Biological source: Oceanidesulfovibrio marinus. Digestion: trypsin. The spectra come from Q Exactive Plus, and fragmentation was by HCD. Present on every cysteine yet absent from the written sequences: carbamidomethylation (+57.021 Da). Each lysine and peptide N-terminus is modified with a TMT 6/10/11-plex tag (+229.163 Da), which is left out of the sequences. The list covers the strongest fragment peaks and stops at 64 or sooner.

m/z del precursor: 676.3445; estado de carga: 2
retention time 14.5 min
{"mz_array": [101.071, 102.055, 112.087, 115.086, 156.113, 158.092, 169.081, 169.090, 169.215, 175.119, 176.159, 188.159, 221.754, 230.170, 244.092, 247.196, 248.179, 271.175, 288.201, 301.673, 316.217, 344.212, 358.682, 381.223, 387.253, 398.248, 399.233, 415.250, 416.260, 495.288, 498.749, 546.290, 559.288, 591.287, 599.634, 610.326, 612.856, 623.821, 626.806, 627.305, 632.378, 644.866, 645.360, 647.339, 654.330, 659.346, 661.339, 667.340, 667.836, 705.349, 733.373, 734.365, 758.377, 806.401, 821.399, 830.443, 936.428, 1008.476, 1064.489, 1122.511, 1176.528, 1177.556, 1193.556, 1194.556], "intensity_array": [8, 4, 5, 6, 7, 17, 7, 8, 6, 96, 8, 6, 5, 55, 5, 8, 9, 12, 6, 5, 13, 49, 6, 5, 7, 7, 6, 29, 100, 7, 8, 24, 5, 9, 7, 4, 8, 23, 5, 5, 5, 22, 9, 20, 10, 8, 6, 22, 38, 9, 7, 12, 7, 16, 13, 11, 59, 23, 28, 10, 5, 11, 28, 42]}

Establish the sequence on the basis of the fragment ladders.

With m/z 676.3445 and charge 2+, the precursor has a neutral mass of 1350.674 Da.

y series from the C-terminal end, starting value H2O + H+ (19.018):
y1 175.119: +156.101 = R
y2 288.201: +113.082 = L/I
y3 416.260: +128.059 = Q
y? 705.349: +289.089 = perhaps C(+57.02) + E (order unknown)
y? 806.401: +101.052 = T
y? 1008.476: +202.075 = perhaps A + M, or D + S (order unknown)
Delta mass, final y ion to intact peptide (MH+): 343.21 = N with the terminal +229.16

Reading from the N-terminal end, the b series starts at a proton (1.007):
b1 344.212: +343.205 = N with the terminal +229.16
b2 415.250: +71.038 = A
b3 546.290: +131.040 = M
b4 647.339: +101.049 = T
b5 734.365: +87.026 = S
b6 821.399: +87.034 = S
b7 936.428: +115.029 = D
b8 1064.489: +128.061 = Q
b9 1177.556: +113.067 = L/I
End of the b ladder to MH+ - H2O: 156.12 = R

Peptide matched to the spectrum: NAMTSSDQIR, computed mass 1350.676 Da. The ladders do not distinguish L from I.

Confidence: almost certain, 99%
Annotated peaks: 101.071 -> immonium Q, 112.087 -> immonium R-NH3, 158.092 -> y1-NH3+, 175.119 -> y1+, 230.170 -> cleaved tag, 244.092 -> int(DQ), 271.175 -> y2-NH3+, 288.201 -> y2+, 316.217 -> a1+, 344.212 -> b1+, 387.253 -> a2+, 398.248 -> y3-H2O+, 399.233 -> y3-NH3+, 415.250 -> b2+, 416.260 -> y3+, 546.290 -> b3+, 647.339 -> b4+, 667.340 -> p-H2O++, 667.836 -> p-NH3++, 705.349 -> y6+, 734.365 -> b5+, 806.401 -> y7+, 821.399 -> b6+, 936.428 -> b7+, 1008.476 -> y9+, 1064.489 -> b8+, 1177.556 -> b9+